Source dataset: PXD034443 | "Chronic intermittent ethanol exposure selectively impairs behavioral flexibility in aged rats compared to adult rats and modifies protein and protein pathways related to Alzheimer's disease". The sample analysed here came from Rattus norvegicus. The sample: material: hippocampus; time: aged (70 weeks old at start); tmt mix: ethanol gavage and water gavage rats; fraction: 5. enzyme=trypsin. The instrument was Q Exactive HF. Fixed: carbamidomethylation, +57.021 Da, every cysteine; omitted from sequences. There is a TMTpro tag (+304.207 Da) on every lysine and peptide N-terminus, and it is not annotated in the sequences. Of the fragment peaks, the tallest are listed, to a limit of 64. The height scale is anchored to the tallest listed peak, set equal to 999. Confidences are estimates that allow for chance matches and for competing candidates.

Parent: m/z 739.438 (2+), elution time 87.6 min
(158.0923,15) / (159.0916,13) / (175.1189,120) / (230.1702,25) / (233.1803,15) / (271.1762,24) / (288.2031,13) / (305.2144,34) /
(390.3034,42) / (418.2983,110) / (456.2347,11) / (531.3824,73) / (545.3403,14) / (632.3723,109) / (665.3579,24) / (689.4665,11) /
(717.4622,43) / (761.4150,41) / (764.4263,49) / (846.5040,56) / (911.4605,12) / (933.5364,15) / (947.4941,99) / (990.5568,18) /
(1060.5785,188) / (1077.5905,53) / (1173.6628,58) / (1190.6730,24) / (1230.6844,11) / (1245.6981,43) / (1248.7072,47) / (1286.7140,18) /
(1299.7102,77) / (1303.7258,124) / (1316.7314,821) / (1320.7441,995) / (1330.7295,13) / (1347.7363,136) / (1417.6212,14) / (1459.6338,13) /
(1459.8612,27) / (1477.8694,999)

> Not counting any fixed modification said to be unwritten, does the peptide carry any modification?
None to report.

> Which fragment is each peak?
175.1189 [y1], 288.2031 [y2], 545.3403 [y5], 632.3723 [y6], 761.4150 [y7], 947.4941 [y8], 1060.5785 [y9], 418.2983 [b1], 531.3824 [b2], 717.4622 [b3], 846.5040 [b4], 933.5364 [b5], 990.5568 [b6], 1077.5905 [b7], 1190.6730 [b8], 158.0923 [y1-NH3], 271.1762 [y2-NH3], 390.3034 [a1], 689.4665 [a3], 1477.8694 [precursor], 159.0916 [immonium W], 305.2144 [tag ion]

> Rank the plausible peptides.
LLWESGSLLR [very high, 99%]

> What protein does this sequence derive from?
Complement C3 (C3, P01026), residues 1311 to 1320.

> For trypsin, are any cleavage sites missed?
Missed cleavages: none.